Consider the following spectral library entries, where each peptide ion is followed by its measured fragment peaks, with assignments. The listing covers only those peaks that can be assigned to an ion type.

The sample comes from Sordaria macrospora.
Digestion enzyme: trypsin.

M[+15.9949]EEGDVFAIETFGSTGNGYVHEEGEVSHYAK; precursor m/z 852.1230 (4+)
249.0907 4 a2
249.1236 4 internal TF
259.0755 2 b2-H2O
277.0858 8 b2
344.1789 2 y6-NH3 2+
381.2144 9 y3
406.1254 6 b3
518.2703 5 y4
560.1646 3 b5-H2O
578.1783 9 b5
605.3056 11 y5
613.2435 3 b6-CH4SO
643.2969 6 y11 2+
649.2483 2 a6
659.2336 8 b6-H2O
677.2454 24 b6
704.3669 5 y6
806.2986 4 b7-H2O
824.3119 23 b7
831.3508 14 b8-CH4SO
867.3537 5 a8
877.3440 9 b8-H2O
879.9020 1 y16-NH3 2+
890.4364 9 y8
895.3503 92 b8
929.9120 3 y17-H2O 2+
944.4327 3 b9-CH4SO
973.4312 2 y18-H2O 2+
990.4173 3 b9-H2O
1008.4364 34 b9
1019.4813 11 y9
1075.4778 3 y20-H2O 2+
1126.4915 3 y21-NH3 2+
1135.0188 8 y21 2+
1148.5210 19 y10
1199.5261 6 y22 2+
1220.5164 8 b11-H2O
1238.5164 5 b11
1247.5574 2 y23-NH3 2+
1285.5820 43 y11
1384.6589 10 y12
1775.7933 40 y16
1876.8497 21 y17
1963.8824 29 y18
2002.8849 34 y19-H2O
2020.9015 100 y19
2167.9717 45 y20
Conf.: good

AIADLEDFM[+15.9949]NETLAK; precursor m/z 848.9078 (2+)
120.0811 6 immonium F
129.1024 11 y1-H2O
130.0866 8 y1-NH3
147.1130 18 y1
157.1334 100 a2
185.1285 85 b2
187.0715 9 internal AD
200.1386 4 y2-H2O
201.1232 13 y2-NH3
215.1389 5 internal TL
218.1501 21 y2
229.1180 12 internal DL
243.1342 8 internal LE
256.1655 16 b3
300.1554 31 internal IAD
331.2344 11 y3
343.1976 3 a4
353.1811 3 b4-H2O
358.1597 7 internal DLE
371.1926 51 b4
413.2373 3 internal IADL
429.1979 9 internal ADLE
432.2816 21 y4
456.2809 10 a5
473.1868 2 internal DLED
484.2734 7 b5
561.3236 6 y5
613.3174 4 b6
675.3666 20 y6
758.4026 10 y7-CH4SO
822.4065 24 y7
905.4737 21 y8-CH4SO
969.4720 34 y8
1020.5021 43 y9-CH4SO
1066.4808 2 y9-H2O
1067.4635 2 y9-NH3
1084.4973 71 y9
1149.5419 38 y10-CH4SO
1195.5358 13 y10-H2O
1213.5427 68 y10
1262.6331 18 y11-CH4SO
1302.5865 4 b12-CH4SO
1326.6171 22 y11
1377.6553 18 y12-CH4SO
1441.6494 19 y12
1448.6958 24 y13-CH4SO
1494.6765 5 y13-H2O
1512.6812 37 y13
Conf.: firm

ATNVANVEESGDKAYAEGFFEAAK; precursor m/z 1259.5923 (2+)
186.1237 13 internal NV-CO
214.1195 11 internal NV
216.0987 4 internal TN
218.1497 17 y2
269.1237 22 b3-H2O
277.1194 9 internal FE
285.1561 15 internal NVA
287.1348 40 b3
289.1866 36 y3
315.1669 4 internal TNV
348.1559 11 internal FEA
358.2095 33 a4
386.2028 40 b4
399.2010 4 internal NVAN
400.2220 3 y4-H2O
418.2284 24 y4
439.2332 4 b5-H2O
440.2124 5 b5-NH3
457.2396 21 b5
553.2681 5 b6-H2O
554.2561 31 b6-NH3
565.3015 32 y5
571.2826 25 b6
653.3287 35 b7-NH3
670.3530 40 b7
712.3693 10 y6
769.3910 67 y7
782.3682 9 b8-NH3
799.3932 7 b8
898.4280 31 y8
928.4319 9 b9
969.4668 59 y9
1031.4696 4 y19 2+
1132.5309 55 y10
1173.5503 3 y22 2+
1187.5149 5 b12
1203.5604 51 y11
1251.0854 28 prec-NH3 2+
1331.6675 40 y12
1368.6343 4 b14-H2O
1386.6451 19 b14
1503.7118 46 y14
1549.7102 18 b15
1590.7450 58 y15
1702.7631 15 y16-NH3
1719.7706 14 y16
1749.7837 5 b17
1830.8181 22 y17-H2O
1848.8239 100 y17
1947.8802 33 y18
1953.8610 7 b19
2044.9242 8 y19-NH3
2061.9517 42 y19
2100.9507 11 b20
2114.9648 5 y20-H2O
2132.9717 45 y20
2229.9834 16 b21
Conf.: firm

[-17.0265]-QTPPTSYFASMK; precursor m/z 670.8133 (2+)
104.0531 4 immonium M
120.0814 3 immonium F
129.1024 9 y1-H2O
130.0862 7 y1-NH3
136.0757 12 immonium Y
147.1127 15 y1
167.1176 1 internal PP-CO
171.1122 3 internal TP-CO
185.0915 2 a2
195.1127 3 internal PP
199.1070 3 internal TP
213.0863 2 b2
278.1517 10 y2
282.1444 1 a3
292.1283 7 b3-H2O
296.1602 9 internal TPP
310.1391 8 b3
347.1709 5 y3-H2O
365.1840 15 y3
383.1896 2 internal PPTS
436.2228 11 y4
490.2262 1 b5-H2O
507.2382 2 y9-H2O 2+
516.2461 25 y9 2+
546.2566 1 internal PPTSY
555.7677 13 y10-H2O 2+
564.7730 100 y10 2+
577.2560 3 b6-H2O
583.2911 14 y5
693.3210 3 internal PPTSYF
746.3535 19 y6
815.3779 3 y7-H2O
833.3846 28 y7
916.4216 2 y8-H2O
934.4354 23 y8
1013.4744 7 y9-H2O
1031.4858 58 y9
1128.5300 4 y10
Conf.: firm

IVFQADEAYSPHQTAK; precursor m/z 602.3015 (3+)
129.1021 5 y1-H2O
130.0862 3 y1-NH3
136.0757 12 immonium Y
147.1123 8 y1
172.1085 1 internal QA-CO
185.1649 100 a2
187.0713 8 internal AD
200.1030 2 internal QA
201.0866 3 internal EA
213.1598 46 b2
217.0820 1 internal DE-CO
218.1500 4 y2
235.1194 4 internal PH
245.0763 8 internal DE
248.1402 2 internal FQ-CO
266.1228 2 internal HQ
276.1342 51 internal FQ
298.1030 6 internal ADE-H2O
315.1296 3 internal QAD
316.1135 18 internal ADE
319.1994 9 y3
347.1708 9 internal FQA
360.2302 1 b3
363.1751 5 internal PHQ
375.2030 2 internal VFQ
384.7037 2 y7 2+
387.1522 8 internal ADEA
429.2446 2 y4-H2O
430.2288 3 y4-NH3
447.2548 10 y4
462.1981 5 internal FQAD
501.7529 2 y9 2+
535.2639 3 internal PHQTA
557.2713 3 y10-H2O 2+
584.3147 17 y5
659.3039 4 y12 2+
663.3545 5 y6-H2O
681.3668 74 y6
714.8207 3 y13-NH3 2+
750.3900 3 y7-H2O
768.4006 55 y7
796.8778 2 y14 2+
913.4482 4 y8-H2O
931.4620 55 y8
984.4860 4 y9-H2O
1002.4983 37 y9
1113.5400 5 y10-H2O
1131.5397 19 y10
1246.5730 29 y11
1299.5956 3 y12-H2O
1317.6027 49 y12
Conf.: firm